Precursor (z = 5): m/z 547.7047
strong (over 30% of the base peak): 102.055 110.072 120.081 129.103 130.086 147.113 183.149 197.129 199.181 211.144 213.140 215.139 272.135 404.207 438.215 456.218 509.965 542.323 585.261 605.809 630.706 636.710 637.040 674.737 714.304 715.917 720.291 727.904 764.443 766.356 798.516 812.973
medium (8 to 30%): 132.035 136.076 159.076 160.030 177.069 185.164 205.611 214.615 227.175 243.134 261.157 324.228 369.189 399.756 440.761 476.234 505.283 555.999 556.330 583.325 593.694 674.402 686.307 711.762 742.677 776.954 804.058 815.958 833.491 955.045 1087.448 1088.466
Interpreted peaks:
147.113: y1+ +K
798.516: y7+
399.756: y7++
776.954: y13++
833.491: y14++ +L
555.999: y14+++
593.694: y15+++ +I
636.710: y16+++ +E
674.402: y17+++ +I
272.135: b2+ +RD
369.189: b3+ +P
456.218: b4+ +S
585.261: b5+ +E
714.304: b6+ +E
129.103: y1-H2O+
130.086: y1-NH3+
438.215: b4-H2O+
686.307: a6+
102.055: immonium E
110.072: immonium H
136.076: immonium Y
556.330: y14+++ M+1
637.040: y16+++ M+1
674.737: y17+++ M+1
Matches:
- RDPSEEIEILLRYGQHPNIITLK [99%]
Mods: none
Formula: C122H200N34O37
Monoisotopic mass: 2733.4814 Da
Mass error: +2.1 ppm
Explained intensity: 48%
Backbone bonds with an ion: 11 of 22
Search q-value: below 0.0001
Neutral mass: 2733.487 Da

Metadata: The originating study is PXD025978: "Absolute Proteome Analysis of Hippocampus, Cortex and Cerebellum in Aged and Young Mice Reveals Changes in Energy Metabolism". Biological source: Mus musculus. Recorded for this sample: strain: C57BL/10J; extract: SDS lysate, MED FASP LysC and trypsin digest. Cleaved with trypsin. The spectra come from Q Exactive HF, and fragmentation was by HCD.